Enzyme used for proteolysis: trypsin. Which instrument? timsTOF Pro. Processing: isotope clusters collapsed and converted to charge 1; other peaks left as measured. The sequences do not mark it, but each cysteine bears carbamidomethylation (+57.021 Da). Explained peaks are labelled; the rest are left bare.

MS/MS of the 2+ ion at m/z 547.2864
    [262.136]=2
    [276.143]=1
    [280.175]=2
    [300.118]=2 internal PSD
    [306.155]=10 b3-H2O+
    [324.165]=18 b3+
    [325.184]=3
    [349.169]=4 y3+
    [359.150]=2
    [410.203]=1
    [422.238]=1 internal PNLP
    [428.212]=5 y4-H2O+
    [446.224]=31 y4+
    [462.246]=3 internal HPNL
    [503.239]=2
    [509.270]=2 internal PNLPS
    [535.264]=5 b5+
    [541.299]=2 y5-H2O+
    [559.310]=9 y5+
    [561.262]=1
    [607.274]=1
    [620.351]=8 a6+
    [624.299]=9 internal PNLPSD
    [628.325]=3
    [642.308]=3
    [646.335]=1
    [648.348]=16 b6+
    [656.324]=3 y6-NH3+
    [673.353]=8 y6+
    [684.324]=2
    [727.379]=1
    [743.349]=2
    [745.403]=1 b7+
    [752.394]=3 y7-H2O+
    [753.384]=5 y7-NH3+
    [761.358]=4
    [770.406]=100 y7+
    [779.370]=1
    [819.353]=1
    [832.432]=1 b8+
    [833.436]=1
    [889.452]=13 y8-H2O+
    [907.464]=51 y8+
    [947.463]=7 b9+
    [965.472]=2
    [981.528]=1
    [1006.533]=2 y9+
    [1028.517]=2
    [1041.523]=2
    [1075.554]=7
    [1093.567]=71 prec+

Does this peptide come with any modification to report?
No modifications to list.

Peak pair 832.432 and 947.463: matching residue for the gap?
A residue mass of 115.027, that of aspartate (D), matches the observed gap of 115.031.

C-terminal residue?
Lysine (K).

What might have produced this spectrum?
SVHPNLPSDK
Estimated probability: 99%
Competing matches: none

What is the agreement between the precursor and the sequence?
The mass error is +1.7 ppm, as the calculated m/z is 547.2855.

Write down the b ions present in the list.
b3, b5, b6, b7, b8 and b9.

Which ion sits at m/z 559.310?
The ion observed at m/z 559.310 is y5+. It represents the last 5 residues (LPSDK), charge 1+.